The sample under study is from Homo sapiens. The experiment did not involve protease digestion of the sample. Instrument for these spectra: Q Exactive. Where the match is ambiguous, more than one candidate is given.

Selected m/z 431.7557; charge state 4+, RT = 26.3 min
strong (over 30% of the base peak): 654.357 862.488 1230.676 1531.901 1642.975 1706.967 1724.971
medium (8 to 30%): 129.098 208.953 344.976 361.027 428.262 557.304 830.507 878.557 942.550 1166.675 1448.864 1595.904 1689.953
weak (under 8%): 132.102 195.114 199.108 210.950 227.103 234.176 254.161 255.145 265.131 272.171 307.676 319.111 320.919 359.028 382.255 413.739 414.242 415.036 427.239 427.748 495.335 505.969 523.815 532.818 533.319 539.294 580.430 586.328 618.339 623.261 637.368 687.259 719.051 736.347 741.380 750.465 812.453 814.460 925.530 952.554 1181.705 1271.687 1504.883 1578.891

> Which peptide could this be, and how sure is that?
KM[+15.9949]NRIIGLKPEGVPR (confidence 0.99)

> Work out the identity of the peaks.
y2 272.171, y4 428.262, y5 557.304, y6 654.357, y9 952.554, y10++ 533.319, y13 1448.864, y14 1595.904, b8 942.550, y2-H2O 254.161, y2-NH3 255.145, y5-H2O 539.294, y14-CH4SO 1531.901, y14-NH3 1578.891, b4-NH3++ 265.131, b8-CH4SO 878.557, b8-NH3 925.530

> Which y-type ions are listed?
y2, y4, y5, y6, y9, y10, y13 and y14.

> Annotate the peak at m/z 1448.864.
The m/z 1448.864 peak is y13, meaning the last 13 residues (NRIIGLKPEGVPR), charge 1+.

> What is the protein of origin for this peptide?
Sodium/potassium-transporting ATPase subunit beta-3 (ATP1B3, P54709), residues 174 to 188.